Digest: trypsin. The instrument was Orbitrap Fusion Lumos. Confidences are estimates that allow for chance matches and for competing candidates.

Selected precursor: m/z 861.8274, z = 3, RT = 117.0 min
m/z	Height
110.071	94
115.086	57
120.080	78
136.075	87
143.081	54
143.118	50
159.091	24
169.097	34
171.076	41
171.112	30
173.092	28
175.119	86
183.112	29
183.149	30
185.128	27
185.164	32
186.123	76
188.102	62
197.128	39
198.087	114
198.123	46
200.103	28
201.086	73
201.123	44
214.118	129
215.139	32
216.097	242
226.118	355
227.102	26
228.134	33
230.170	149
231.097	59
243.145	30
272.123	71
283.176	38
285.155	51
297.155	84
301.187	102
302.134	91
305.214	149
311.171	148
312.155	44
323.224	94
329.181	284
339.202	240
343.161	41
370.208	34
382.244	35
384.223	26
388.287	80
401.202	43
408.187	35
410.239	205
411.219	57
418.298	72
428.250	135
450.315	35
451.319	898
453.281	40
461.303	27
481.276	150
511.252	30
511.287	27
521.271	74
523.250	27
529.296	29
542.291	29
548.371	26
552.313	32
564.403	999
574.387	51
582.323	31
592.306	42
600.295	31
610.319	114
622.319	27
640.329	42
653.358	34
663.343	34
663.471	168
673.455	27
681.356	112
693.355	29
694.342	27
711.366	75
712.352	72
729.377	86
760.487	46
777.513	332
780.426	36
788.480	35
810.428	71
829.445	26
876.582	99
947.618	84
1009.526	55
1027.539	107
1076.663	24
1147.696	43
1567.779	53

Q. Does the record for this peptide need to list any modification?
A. Yes. To be listed: a TMTpro tag on K22.

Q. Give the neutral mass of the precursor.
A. 2582.460 Da = 3 × (m/z − 1.00728).

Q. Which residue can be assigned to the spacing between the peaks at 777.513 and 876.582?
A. Gap of 99.069 observed, consistent with residue mass 99.068 for valine (V).

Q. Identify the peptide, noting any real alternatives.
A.
1. NTLVTEAVQAPQLAAEAVNVIK(+304.21), probability 99%

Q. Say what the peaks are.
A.
- internal-AA-CO, 115.086
- internal-AA, 143.081
- internal-AV-CO, 143.118
- internal-AP, 169.097
- internal-AV, 171.112
- internal-EA-CO, 173.092
- internal-VT-H2O, 183.112
- internal-LA, 185.128
- internal-VN-CO, 186.123
- a2, 188.102
- internal-TL-H2O, 197.128
- b2-H2O, 198.087
- internal-PQ-CO, 198.123
- internal-QA, 200.103
- internal-EA, 201.086
- internal-VT, 201.123
- internal-VN, 214.118
- internal-TL, 215.139
- b2, 216.097
- internal-PQ, 226.118
- internal-VQ, 228.134
- internal-TE, 231.097
- internal-AAE, 272.123
- internal-AVN, 285.155
- internal-QAP, 297.155
- a3, 301.187
- internal-TEA, 302.134
- whole tag, 305.214
- b3-H2O, 311.171
- b3-NH3, 312.155
- b3, 329.181
- internal-PQL, 339.202
- internal-AAEA, 343.161
- internal-AVQA, 370.208
- internal-QLAA, 384.223
- internal-VTEA, 401.202
- b4-H2O, 410.239
- b4-NH3, 411.219
- b4, 428.250
- y1, 451.319
- internal-PQLAA, 481.276
- b5-H2O, 511.287
- b5, 529.296
- y2, 564.403
- internal-PQLAAE, 610.319
- b6-H2O, 640.329
- y3, 663.471
- b7-H2O, 711.366
- b7-NH3, 712.352
- b7, 729.377
- y4-NH3, 760.487
- y4, 777.513
- b8-H2O, 810.428
- y5, 876.582
- y6, 947.618
- b10-H2O, 1009.526
- b10, 1027.539
- y7, 1076.663
- y8, 1147.696

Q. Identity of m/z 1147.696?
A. mz=1147.696; ion=y8; description=the last 8 residues (AEAVNVIK), charge 1+

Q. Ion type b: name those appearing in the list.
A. b2, b3, b4, b5, b7 and b10.